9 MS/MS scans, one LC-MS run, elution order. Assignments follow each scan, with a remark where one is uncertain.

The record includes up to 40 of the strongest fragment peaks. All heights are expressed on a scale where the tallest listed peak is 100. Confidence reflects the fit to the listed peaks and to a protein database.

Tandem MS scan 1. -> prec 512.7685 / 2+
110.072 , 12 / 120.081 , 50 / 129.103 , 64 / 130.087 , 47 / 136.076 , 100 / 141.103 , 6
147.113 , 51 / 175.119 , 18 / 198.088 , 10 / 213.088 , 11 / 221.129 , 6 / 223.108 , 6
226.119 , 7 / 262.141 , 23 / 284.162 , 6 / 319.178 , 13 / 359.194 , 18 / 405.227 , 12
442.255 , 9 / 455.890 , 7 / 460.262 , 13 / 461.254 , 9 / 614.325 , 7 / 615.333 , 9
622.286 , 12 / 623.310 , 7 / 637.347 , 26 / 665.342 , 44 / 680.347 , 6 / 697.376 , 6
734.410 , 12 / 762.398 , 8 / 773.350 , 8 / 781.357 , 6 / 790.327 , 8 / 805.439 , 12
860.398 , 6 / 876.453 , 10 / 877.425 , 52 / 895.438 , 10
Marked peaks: immonium Y (136.076) | y1-H2O (129.103) | b7 (877.425) | y1 (147.113) | immonium F (120.081) | y1-NH3 (130.087) | b5 (665.342) | a5 (637.347) | y2 (262.141) | y3 (359.194) | b3 (405.227) | int PD (213.088) | y7 (876.453) | b6 (762.398) | b7-NH3 (860.398) | a2 (221.129)
Peptide call: FTRPYPDK selected as M+1 (near certain)
Formula: C48H70N12O13; Explained intensity: 71%; Backbone bonds with an ion: 5 of 7; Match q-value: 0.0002; Precursor neutral mass: 1023.522 Da (M+1 peak); Order not fixed by the main ion series: T2-R3, P4-Y5

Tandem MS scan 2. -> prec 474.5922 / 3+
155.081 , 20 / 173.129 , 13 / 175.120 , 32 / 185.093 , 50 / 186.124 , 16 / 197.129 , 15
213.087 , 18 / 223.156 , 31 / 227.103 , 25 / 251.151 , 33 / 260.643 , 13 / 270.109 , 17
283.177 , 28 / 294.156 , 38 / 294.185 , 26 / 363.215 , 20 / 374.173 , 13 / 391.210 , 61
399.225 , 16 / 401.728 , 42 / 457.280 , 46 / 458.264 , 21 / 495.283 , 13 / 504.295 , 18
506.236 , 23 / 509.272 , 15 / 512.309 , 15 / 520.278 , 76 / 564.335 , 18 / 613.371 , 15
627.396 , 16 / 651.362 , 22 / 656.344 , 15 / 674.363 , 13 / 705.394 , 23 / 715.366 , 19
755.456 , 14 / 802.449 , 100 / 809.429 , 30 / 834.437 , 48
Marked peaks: y7 (802.449) | y4 (520.278) | int PGVH (391.210) | a2 (185.093) | y7++ (401.728) | int GVH (294.156) | int PGK (283.177) | y2 (294.185) | b5 (506.236) | y6 (705.394) | int PGVHI (504.295) | b2 (213.087) | b3 (270.109) | int PGKPEF (656.344) | int PGKPE (509.272) | y4++ (260.643) | int PEF (374.173)
Peptide call: DPGVHIPGKPEFK selected as M+1 (near certain)
Formula: C66H101N17O18; Explained intensity: 53%; Backbone bonds with an ion: 7 of 12; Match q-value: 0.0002; Precursor neutral mass: 1420.755 Da (M+1 peak); Order not fixed by the main ion series: D1-P2, V4-H5, G8-K9, P10-E11, F12-K13

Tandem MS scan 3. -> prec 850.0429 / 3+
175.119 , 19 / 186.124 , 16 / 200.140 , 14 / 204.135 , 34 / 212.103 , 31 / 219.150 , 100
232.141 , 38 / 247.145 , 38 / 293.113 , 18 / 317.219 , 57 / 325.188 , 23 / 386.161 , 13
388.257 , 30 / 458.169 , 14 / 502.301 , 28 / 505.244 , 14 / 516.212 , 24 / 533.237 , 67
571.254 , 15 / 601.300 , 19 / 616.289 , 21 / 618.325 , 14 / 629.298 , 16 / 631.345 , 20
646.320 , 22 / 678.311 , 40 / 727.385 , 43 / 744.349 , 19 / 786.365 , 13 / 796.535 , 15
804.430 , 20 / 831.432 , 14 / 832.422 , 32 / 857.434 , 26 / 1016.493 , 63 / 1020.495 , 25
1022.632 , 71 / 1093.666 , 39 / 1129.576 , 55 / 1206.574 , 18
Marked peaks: a2 (219.150) | b2 (247.145) | y7 (857.434) | y8 (1020.495) | y5 (616.289) | y6 (744.349) | y9 (1206.574)
Peptide call: VFSSDDATDSTSQWYLQAM[Oxidation]NHK selected as M+1 (very likely)
Formula: C109H159N29O40S; Explained intensity: 21%; Backbone bonds with an ion: 6 of 21; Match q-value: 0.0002; Precursor neutral mass: 2547.107 Da (M+1 peak); Order not fixed by the main ion series: V1-F2, S3-Q13, A18-K22

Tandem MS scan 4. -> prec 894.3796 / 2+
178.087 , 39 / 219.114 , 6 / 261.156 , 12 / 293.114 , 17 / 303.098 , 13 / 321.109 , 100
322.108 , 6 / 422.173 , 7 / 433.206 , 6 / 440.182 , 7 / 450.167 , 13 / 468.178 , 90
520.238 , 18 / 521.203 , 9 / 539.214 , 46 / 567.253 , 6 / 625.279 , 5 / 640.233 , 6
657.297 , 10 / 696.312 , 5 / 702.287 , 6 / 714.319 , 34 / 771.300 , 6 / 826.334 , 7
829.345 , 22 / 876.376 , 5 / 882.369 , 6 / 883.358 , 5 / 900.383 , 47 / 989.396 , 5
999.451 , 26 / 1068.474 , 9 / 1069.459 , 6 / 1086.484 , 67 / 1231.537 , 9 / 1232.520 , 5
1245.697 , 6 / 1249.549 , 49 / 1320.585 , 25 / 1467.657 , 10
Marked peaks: b2 (321.109) | b3 (468.178) | y11 (1086.484) | y12 (1249.549) | y9 (900.383) | b4 (539.214) | a1 (178.087) | y7 (714.319) | y10 (999.451) | y13 (1320.585) | y8 (829.345) | y5 (520.238) | a2 (293.114) | b3-H2O (450.167) | b2-H2O (303.098) | y2 (261.156) | y14 (1467.657) | y6 (657.297) | b4-H2O (521.203) | y12-H2O (1231.537) | y11-H2O (1068.474) | a3 (440.182) | y9-H2O (882.369) | y11-NH3 (1069.459) | int FA (219.114) | y4 (433.206) | b6-H2O (771.300) | y9-NH3 (883.358) | y12-NH3 (1232.520) | y7-H2O (696.312) | y12++ (625.279)
Peptide call: [Acetyl]-YDFAYSVADGHSGDNK (very likely)
Formula: C78H106N20O29; Mass error: +0.7 ppm; Explained intensity: 93%; Backbone bonds with an ion: 12 of 15; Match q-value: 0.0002; Precursor neutral mass: 1786.745 Da; Order not fixed by the main ion series: Y1-D2, G13-D14, N15-K16

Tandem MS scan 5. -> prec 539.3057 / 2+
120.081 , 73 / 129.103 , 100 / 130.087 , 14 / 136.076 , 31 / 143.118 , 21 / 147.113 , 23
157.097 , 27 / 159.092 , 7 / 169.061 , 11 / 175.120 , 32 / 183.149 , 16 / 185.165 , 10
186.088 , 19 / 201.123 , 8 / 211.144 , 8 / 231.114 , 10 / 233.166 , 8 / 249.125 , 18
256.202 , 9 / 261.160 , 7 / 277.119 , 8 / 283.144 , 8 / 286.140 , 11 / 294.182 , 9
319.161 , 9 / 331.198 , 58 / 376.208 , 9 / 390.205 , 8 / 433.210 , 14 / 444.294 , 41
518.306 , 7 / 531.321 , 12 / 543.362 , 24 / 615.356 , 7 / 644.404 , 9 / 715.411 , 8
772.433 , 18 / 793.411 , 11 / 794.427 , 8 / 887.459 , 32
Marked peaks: a2 (129.103) | immonium F (120.081) | y3 (331.198) | b2 (157.097) | y1 (147.113) | int EF-CO (249.125) | int IP-CO (183.149) | y1-NH3 (130.087) | b4 (433.210) | y5 (531.321) | b3 (286.140) | y6 (644.404) | int IP (211.144) | int EF (277.119) | int FL-CO (233.166) | int EFL (390.205) | int LS (201.123) | int FL (261.160)
Peptide call: GVEFLSIPSK selected as M+1 (near certain)
Formula: C50H81N11O15; Explained intensity: 55%; Backbone bonds with an ion: 6 of 9; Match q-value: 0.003; Organism: Bombyx mori; Precursor neutral mass: 1076.597 Da (M+1 peak); Order not fixed by the main ion series: G1-V2, S6-I7, P8-S9

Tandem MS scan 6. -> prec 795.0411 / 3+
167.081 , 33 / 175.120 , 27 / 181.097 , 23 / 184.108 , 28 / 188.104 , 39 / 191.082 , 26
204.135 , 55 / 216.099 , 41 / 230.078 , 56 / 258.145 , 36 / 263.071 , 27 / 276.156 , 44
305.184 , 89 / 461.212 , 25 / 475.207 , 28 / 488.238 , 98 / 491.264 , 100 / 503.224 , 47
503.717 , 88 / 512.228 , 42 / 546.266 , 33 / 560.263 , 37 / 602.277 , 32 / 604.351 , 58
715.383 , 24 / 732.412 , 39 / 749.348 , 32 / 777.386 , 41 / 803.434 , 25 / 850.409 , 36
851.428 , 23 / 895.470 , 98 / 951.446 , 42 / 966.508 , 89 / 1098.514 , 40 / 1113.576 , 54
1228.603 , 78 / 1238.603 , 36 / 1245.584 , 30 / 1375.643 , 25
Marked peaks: none
Peptide call: no peptide assigned
Precursor neutral mass: 2382.101 Da

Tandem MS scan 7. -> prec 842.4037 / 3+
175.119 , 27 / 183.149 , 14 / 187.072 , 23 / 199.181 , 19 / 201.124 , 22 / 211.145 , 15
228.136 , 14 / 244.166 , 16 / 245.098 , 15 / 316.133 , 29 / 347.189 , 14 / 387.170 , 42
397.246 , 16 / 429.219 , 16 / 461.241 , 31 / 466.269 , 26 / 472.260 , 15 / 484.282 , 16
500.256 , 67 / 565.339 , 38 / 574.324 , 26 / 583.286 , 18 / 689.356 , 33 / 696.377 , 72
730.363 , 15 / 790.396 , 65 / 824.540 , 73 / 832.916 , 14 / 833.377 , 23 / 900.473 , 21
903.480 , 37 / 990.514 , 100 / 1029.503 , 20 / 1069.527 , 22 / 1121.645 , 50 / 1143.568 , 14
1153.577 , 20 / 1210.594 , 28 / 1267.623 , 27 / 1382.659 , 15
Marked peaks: y9 (990.514) | b7 (696.377) | b5 (500.256) | y7 (790.396) | int PM[Oxidation]AA (387.170) | y8 (903.480) | y6 (689.356) | y4 (461.241) | int PM[Oxidation]A (316.133) | y11 (1210.594) | y12 (1267.623) | y5 (574.324) | y16-NH3++ (833.377) | int GE (187.072) | int SL (201.124) | b9 (900.473) | b10 (1029.503) | y10 (1153.577) | b4 (429.219) | int PM[Oxidation] (245.098) | a5 (472.260) | b2 (211.145) | y13 (1382.659) | y3 (347.189) | a2 (183.149) | b11 (1143.568) | int LN (228.136)
Peptide call: IPM[Oxidation]AAPVFGENN[Deamidated]GGYSLTDLNAEK (likely); or IPM[Oxidation]AAPVFGEN[Deamidated]NGGYSLTDLNAEK (long shot)
Precursor neutral mass: 2524.189 Da

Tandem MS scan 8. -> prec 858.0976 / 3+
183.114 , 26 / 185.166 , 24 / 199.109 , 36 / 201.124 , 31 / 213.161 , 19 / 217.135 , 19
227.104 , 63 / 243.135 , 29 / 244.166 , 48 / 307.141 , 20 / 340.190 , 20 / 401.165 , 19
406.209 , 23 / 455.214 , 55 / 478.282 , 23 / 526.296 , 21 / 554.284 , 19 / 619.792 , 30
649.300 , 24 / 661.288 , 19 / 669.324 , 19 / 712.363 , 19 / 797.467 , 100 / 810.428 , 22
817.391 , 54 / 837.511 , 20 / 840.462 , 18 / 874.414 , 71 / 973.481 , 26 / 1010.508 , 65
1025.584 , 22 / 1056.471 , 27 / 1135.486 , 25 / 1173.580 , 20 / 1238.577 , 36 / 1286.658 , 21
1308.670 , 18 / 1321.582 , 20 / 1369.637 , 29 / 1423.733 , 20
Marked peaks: y9 (874.414) | y8 (817.391) | y2 (244.166) | b12-H2O (1238.577) | b10 (1056.471) | y10 (973.481) | y6 (649.300) | a2 (217.135)
Peptide call: FPPLADDDNAVTVLEVGPATGSC[Carbamidomethyl]PK selected as M+2 (very likely)
Formula: C112H176N28O39S; Explained intensity: 25%; Backbone bonds with an ion: 6 of 24; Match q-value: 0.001; Organism: Bombyx mori; Precursor neutral mass: 2571.271 Da (M+2 peak); Order not fixed by the main ion series: F1-A10, V11-E15, P18-A19, T20-C23, P24-K25

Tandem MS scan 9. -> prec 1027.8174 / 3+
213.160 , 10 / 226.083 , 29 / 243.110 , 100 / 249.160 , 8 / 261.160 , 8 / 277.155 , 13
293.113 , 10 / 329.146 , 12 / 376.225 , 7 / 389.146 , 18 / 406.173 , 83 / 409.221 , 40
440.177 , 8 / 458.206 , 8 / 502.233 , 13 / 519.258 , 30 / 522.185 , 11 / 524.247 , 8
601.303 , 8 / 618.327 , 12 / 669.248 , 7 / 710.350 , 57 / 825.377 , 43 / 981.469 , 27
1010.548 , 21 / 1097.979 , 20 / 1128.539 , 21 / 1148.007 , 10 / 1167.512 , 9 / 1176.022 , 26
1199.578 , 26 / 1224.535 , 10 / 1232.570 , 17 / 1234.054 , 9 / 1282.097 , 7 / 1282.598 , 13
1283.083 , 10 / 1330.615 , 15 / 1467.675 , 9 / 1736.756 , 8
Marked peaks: b2 (243.110) | b3 (406.173) | y6 (710.350) | y3 (409.221) | b4 (519.258) | b2-NH3 (226.083) | y22++ (1176.022) | y20++ (1097.979) | b3-NH3 (389.146) | y23++ (1232.570) | int YL (277.155) | y24++ iso1 (1282.598) | b4-NH3 (502.233) | b5 (618.327) | int LV (213.160) | y22-NH3++ (1167.512) | b5-NH3 (601.303) | int YL-CO (249.160) | y4 (524.247) | y24++ (1282.097) | int YLV (376.225)
Peptide call: NQYLVLGVGTNPNGDH[Carbamidomethyl]M[Oxidation]AFGVNSVDSFR (long shot)
Precursor neutral mass: 3080.430 Da

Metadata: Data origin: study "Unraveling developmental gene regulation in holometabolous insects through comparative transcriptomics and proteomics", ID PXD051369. Organism of origin: Bombyx mori. Sample details: material: whole animal; time: pupa, day 3 post-pupation; stage: pupa. Protein digestion was performed with trypsin. Which instrument and fragmentation? Orbitrap Exploris 480 and HCD.